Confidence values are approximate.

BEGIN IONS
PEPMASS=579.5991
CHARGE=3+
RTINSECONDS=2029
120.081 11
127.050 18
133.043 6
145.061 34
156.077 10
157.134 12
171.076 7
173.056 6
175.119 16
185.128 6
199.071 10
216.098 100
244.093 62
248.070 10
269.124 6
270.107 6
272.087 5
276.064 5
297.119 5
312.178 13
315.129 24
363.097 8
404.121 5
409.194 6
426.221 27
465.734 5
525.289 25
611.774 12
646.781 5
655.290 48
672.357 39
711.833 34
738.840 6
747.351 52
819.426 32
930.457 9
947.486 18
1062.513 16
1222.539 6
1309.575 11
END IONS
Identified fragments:
y1 175.119
y2 312.178
y3 426.221
y4 525.289
y5 672.357
y6 819.426
y7 947.486
y8 1062.513
y9 1222.539
y9^2 611.774
y10 1309.575
y10^2 655.290
y11^2 711.833
y12^2 747.351
b1 173.056
b2 244.093
b3 315.129
y3-NH3 409.194
y7-NH3 930.457
y7-NH3^2 465.734
y10-NH3^2 646.781
y12-NH3^2 738.840
b3-H2O 297.119
a1 145.061
a2 216.098
internal AL-CO 157.134
internal AL 185.128
internal SC[Carbamidomethyl] 248.070
internal C[Carbamidomethyl]D 276.064
internal SC[Carbamidomethyl]D 363.097
internal C[Carbamidomethyl]DQ 404.121
immonium F 120.081
immonium C(cam) 133.043
Match: [Carbamidomethyl]-DAALSC[Carbamidomethyl]DQFFVNHR
Est. probability: 0.70
Other contenders: D[Carbamidomethyl]AALSC[Carbamidomethyl]DQFFVNHR, probability 0.20

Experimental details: Sample details: method: data-dependent acquisition. Digestion: trypsin. Which fragmentation method? HCD.